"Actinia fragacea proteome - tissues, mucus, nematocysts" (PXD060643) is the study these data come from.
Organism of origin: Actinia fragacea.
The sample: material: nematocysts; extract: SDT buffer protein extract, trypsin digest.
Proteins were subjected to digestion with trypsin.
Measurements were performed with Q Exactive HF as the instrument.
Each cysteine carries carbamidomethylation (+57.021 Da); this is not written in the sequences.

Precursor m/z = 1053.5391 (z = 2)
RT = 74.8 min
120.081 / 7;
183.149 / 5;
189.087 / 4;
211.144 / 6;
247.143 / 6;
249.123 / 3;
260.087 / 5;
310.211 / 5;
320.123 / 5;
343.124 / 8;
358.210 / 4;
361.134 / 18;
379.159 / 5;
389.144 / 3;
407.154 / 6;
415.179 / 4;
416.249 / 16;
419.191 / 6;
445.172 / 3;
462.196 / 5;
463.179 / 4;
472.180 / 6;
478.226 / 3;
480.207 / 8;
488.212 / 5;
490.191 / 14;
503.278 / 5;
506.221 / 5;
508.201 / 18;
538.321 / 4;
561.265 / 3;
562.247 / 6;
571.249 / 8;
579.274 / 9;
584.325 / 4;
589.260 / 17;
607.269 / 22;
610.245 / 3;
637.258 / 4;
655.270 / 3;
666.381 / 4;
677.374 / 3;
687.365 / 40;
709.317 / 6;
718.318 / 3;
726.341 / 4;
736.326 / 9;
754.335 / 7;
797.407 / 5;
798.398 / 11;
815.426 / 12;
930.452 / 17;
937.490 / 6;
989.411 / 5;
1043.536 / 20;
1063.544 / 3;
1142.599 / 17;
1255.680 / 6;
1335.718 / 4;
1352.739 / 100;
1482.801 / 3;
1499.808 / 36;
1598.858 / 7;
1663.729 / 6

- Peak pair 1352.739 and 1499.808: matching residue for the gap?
  Observed difference: 147.069. Matching residue: phenylalanine (F). Residue mass: 147.068.

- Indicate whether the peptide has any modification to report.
  Modifications to report: none.

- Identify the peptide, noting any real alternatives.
  #1 TSGDFVFPIVLDQPSSPATK | very high, 99%

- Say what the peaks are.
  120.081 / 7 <F immonium>;
183.149 / 5 <int(PI-CO)>;
189.087 / 4 <b2>;
211.144 / 6 <int(PI)>;
247.143 / 6 <int(FV)>;
249.123 / 3 <unassigned>;
260.087 / 5 <int(SGD)>;
310.211 / 5 <int(PIV)>;
320.123 / 5 <int(GDF)>;
343.124 / 8 <b4-H2O>;
358.210 / 4 <int(FPI)>;
361.134 / 18 <b4>;
379.159 / 5 <unassigned>;
389.144 / 3 <unassigned>;
407.154 / 6 <int(SGDF)>;
415.179 / 4 <unassigned>;
416.249 / 16 <y4>;
419.191 / 6 <int(GDFV)>;
445.172 / 3 <unassigned>;
462.196 / 5 <unassigned>;
463.179 / 4 <unassigned>;
472.180 / 6 <unassigned>;
478.226 / 3 <unassigned>;
480.207 / 8 <a5>;
488.212 / 5 <unassigned>;
490.191 / 14 <b5-H2O>;
503.278 / 5 <y5>;
506.221 / 5 <unassigned>;
508.201 / 18 <b5>;
538.321 / 4 <int(PIVLD)>;
561.265 / 3 <unassigned>;
562.247 / 6 <unassigned>;
571.249 / 8 <unassigned>;
579.274 / 9 <a6>;
584.325 / 4 <unassigned>;
589.260 / 17 <b6-H2O>;
607.269 / 22 <b6>;
610.245 / 3 <unassigned>;
637.258 / 4 <unassigned>;
655.270 / 3 <unassigned>;
666.381 / 4 <int(PIVLDQ)>;
677.374 / 3 <unassigned>;
687.365 / 40 <y7>;
709.317 / 6 <unassigned>;
718.318 / 3 <unassigned>;
726.341 / 4 <a7>;
736.326 / 9 <b7-H2O>;
754.335 / 7 <b7>;
797.407 / 5 <y8-H2O>;
798.398 / 11 <y8-NH3>;
815.426 / 12 <y8>;
930.452 / 17 <y9>;
937.490 / 6 <unassigned>;
989.411 / 5 <unassigned>;
1043.536 / 20 <y10>;
1063.544 / 3 <b10>;
1142.599 / 17 <y11>;
1255.680 / 6 <y12>;
1335.718 / 4 <y13-NH3>;
1352.739 / 100 <y13>;
1482.801 / 3 <unassigned>;
1499.808 / 36 <y14>;
1598.858 / 7 <y15>;
1663.729 / 6 <unassigned>

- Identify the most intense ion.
  The peak at m/z 1352.739 is assigned to y13, which represents the last 13 residues (PIVLDQPSSPATK), charge 1+.

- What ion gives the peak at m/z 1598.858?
  m/z 1598.858 corresponds to y15, i.e. the last 15 residues (VFPIVLDQPSSPATK), charge 1+.

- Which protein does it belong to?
  Maestro heat-like repeat-containing protein family member 1 (LOC116308942, A0A6P8J5D3, Actinia tenebrosa), residues 871 to 890.